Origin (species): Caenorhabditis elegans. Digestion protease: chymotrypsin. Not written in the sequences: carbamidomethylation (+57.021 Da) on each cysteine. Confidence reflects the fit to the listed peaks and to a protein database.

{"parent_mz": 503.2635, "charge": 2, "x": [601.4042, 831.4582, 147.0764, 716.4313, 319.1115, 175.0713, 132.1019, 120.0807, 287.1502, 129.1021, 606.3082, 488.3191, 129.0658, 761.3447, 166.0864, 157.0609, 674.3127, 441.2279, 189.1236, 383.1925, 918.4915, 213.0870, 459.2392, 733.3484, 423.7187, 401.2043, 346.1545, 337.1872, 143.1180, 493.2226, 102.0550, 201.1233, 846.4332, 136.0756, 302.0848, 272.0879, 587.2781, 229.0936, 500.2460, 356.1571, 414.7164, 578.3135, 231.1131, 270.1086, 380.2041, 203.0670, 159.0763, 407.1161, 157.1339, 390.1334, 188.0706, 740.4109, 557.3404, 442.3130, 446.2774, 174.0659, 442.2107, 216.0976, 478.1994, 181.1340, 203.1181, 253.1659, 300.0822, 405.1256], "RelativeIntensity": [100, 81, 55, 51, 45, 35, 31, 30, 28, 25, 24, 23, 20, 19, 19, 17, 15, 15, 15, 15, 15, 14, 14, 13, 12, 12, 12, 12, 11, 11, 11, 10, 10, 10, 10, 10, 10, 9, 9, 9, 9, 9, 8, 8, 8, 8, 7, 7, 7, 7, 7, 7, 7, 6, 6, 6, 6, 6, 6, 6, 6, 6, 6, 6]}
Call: SSDDLRSLL
P(correct): 99%
Not ruled out: none
Modified residues: none; Theoretical neutral mass: 1004.5138 Da; Error: -1.4 ppm; Bonds covered: 8 of 8; From protein: Twenty One u-rna (21U-RNA) biogenesis Fouled Up (tofu-5, Q23096); Location: 48-56; Protein's organism: Caenorhabditis elegans
Peak labels: 601.4042 y5, 831.4582 y7, 147.0764 a2, 716.4313 y6, 175.0713 b2, 132.1019 y1, 488.3191 y4, 761.3447 b7, 157.0609 b2-H2O, 674.3127 b6, 918.4915 y8, 733.3484 a7, 201.1233 int(SL), 272.0879 b3-H2O, 500.2460 int(DDLR), 203.0670 int(SD), 405.1256 b4